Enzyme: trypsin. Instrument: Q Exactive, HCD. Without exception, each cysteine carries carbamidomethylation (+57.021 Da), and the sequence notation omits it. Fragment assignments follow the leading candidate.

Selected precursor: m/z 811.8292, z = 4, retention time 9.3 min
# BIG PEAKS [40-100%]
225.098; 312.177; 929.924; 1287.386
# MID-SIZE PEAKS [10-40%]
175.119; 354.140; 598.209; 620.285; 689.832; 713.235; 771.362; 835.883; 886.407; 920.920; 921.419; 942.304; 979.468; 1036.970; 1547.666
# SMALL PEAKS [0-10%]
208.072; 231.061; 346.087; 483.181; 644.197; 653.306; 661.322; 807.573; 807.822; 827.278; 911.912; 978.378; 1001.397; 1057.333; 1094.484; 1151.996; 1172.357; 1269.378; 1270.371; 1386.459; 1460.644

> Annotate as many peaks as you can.
mz,ion
175.119,y1
312.177,y2
661.322,y10²⁺
689.832,y11²⁺
771.362,y12²⁺
835.883,y13²⁺
886.407,y14²⁺
929.924,y15²⁺
620.285,y15³⁺
653.306,y16³⁺
1036.970,y17²⁺
1094.484,y18²⁺
1151.996,y19²⁺
225.098,b2
354.140,b3
483.181,b4
598.209,b5
713.235,b6
827.278,b7
942.304,b8
1057.333,b9
1172.357,b10
1287.386,b11
644.197,b11²⁺
1386.459,b12
978.378,b25³⁺
920.920,y15-H2O²⁺
1269.378,b11-H2O
807.573,parent-NH3⁴⁺
231.061,internal-DD
346.087,internal-DDD
807.822,parent-NH3⁴⁺ isotope
921.419,y15-H2O²⁺ isotope
1270.371,b11-H2O isotope

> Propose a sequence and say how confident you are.
SHEEDDNDDDDVSTEYGHQAHRHQDHR
How sure: very strong
Next best: nothing close

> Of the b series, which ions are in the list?
b2, b3, b4, b5, b6, b7, b8, b9, b10, b11, b12 and b25.

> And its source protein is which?
Sarcoplasmic reticulum histidine-rich calcium-binding protein (HRC, P23327), residues 299 to 325.

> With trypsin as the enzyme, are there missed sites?
Yes, 1: after R22.

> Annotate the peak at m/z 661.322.
The signal at m/z 661.322 is annotated y10²⁺: the last 10 residues (HQAHRHQDHR), charge 2+.